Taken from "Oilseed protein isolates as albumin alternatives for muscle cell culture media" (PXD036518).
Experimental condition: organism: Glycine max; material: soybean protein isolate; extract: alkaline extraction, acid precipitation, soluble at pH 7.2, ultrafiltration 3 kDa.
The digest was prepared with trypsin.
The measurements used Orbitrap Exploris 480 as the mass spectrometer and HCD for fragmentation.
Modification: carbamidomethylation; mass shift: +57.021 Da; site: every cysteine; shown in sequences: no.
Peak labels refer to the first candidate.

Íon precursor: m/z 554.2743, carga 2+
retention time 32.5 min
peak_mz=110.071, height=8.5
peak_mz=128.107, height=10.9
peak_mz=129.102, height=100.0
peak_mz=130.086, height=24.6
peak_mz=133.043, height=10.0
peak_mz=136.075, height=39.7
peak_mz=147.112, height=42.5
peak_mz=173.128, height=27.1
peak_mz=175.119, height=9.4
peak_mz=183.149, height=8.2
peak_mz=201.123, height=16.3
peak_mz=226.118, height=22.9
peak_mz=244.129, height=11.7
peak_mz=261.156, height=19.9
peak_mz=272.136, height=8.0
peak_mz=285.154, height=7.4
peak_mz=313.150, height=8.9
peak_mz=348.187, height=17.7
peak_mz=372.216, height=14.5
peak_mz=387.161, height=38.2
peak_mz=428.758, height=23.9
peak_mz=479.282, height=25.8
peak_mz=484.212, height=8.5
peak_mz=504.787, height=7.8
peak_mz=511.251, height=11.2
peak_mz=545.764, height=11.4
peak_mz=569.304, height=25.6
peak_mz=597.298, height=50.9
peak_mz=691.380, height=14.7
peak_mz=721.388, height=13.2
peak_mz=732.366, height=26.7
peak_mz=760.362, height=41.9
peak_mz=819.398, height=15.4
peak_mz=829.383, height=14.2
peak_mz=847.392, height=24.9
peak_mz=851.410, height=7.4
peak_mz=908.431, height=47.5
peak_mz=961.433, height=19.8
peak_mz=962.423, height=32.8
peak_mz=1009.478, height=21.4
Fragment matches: y1 at 147.11, y2 at 261.16, y3 at 348.19, y4 at 511.25, y6 at 721.39, b2 at 272.14, b3 at 387.16, b4 at 484.21, b5 at 597.30, b6 at 760.36, b7 at 847.39, b8 at 961.43, y1-H2O at 129.10, y1-NH3 at 130.09, y2-NH3 at 244.13, b7-H2O at 829.38, a5 at 569.30, a6 at 732.37, a7 at 819.40, precursor-NH3²⁺ at 545.76, imm(Y) at 136.08
Possible identities:
1. [Formyl]-SRDPIYSNK | 65%
2. S[Formyl]RDPIYSNK | 20%
Precursor neutral mass: 1106.534 Da